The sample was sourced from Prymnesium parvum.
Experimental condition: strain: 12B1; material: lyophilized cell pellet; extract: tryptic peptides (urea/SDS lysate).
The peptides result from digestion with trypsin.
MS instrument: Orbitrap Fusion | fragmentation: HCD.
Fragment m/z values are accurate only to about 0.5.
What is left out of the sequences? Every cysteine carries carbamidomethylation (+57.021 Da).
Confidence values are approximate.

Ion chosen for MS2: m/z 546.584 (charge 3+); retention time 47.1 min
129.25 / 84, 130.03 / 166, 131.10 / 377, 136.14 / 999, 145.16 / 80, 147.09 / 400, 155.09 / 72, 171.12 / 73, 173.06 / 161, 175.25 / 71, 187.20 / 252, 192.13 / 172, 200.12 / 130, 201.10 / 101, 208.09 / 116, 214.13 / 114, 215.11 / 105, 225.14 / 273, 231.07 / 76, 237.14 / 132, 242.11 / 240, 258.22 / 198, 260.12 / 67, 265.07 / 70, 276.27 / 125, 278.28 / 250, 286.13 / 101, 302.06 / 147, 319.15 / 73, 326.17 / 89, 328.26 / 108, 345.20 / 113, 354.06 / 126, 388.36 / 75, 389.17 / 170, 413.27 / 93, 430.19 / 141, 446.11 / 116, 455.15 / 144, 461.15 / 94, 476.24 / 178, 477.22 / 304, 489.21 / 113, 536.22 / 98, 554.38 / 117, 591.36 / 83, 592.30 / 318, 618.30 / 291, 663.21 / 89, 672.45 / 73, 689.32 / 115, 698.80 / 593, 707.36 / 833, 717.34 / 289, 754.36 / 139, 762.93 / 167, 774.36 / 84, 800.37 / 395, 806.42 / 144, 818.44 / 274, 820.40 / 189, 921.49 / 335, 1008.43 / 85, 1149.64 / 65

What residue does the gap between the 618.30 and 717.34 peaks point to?
Gap 99.04: valine (V), residue mass 99.07.

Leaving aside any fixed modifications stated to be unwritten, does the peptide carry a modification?
No.

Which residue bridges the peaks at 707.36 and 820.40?
The residue matching the gap of 113.04 is leucine or isoleucine (L/I), residue mass 113.08.

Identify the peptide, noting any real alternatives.
YTSHEVTIDDAQMK
Estimated probability: 99%
Not ruled out: none found

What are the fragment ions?
136.14 → immonium Y
147.09 → y1+
237.14 → a2+
260.12 → y2-H2O+
265.07 → b2+
278.28 → y2+
388.36 → y3-H2O+
461.15 → y8++ or a4+
477.22 → y4+
489.21 → b4+
592.30 → y5+
618.30 → b5+
689.32 → y6-H2O+ or a6+
707.36 → y6+
717.34 → b6+
800.37 → b7-H2O+
818.44 → b7+
820.40 → y7+
921.49 → y8+
1149.64 → y10+

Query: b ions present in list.
b2, b4, b5, b6 and b7.